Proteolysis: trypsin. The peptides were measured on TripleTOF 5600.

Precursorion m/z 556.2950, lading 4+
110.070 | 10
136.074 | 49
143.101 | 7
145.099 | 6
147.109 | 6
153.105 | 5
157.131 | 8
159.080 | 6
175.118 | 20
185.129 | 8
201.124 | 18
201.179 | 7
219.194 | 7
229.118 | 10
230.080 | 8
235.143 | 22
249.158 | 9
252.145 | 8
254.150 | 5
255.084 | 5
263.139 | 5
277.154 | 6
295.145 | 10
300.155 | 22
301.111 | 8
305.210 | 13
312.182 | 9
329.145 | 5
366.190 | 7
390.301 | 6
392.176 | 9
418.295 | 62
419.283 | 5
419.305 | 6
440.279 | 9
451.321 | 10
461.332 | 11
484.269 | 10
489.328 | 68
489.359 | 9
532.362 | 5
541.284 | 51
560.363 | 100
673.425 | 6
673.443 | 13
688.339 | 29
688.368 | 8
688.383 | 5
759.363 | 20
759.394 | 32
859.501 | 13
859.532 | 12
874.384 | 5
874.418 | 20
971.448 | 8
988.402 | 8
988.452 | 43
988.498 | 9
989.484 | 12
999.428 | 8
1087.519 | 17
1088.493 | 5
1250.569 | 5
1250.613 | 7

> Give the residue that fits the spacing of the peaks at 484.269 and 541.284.
Gap: 57.015 | Match: glycine (G) | Residue mass: 57.021

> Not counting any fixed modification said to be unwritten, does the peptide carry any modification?
Yes, it carries an iTRAQ 8-plex tag on the N-terminus.

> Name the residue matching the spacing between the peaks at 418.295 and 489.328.
Difference 71.033, in line with alanine (A) (residue mass 71.037).

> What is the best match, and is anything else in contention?
(itraq8)-LAALADLYVNDAFGTAHR [high]

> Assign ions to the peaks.
110.070 = immonium H; 136.074 = immonium Y; 175.118 = y1; 185.129 = internal AL; 201.124 = internal DL-CO; 229.118 = internal DL; 235.143 = internal YV-CO; 249.158 = internal LY-CO; 263.139 = internal YV; 277.154 = internal LY; 300.155 = internal LAD; 301.111 = internal NDA; 305.210 = cleaved tag; 312.182 = y2; 329.145 = internal VND; 366.190 = y3-NH3; 390.301 = a1; 418.295 = b1; 461.332 = a2; 484.269 = y4; 489.328 = b2; 541.284 = y5; 560.363 = b3; 673.443 = b4; 688.339 = y6; 759.394 = y7; 859.532 = b6; 874.418 = y8; 971.448 = y9-NH3; 988.452 = y9; 1087.519 = y10; 1250.613 = y11

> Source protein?
Phosphoglycerate kinase (Ahy_B08g090730, A0A444Y0K3), residues 220 to 237 (shared; other genes: 1).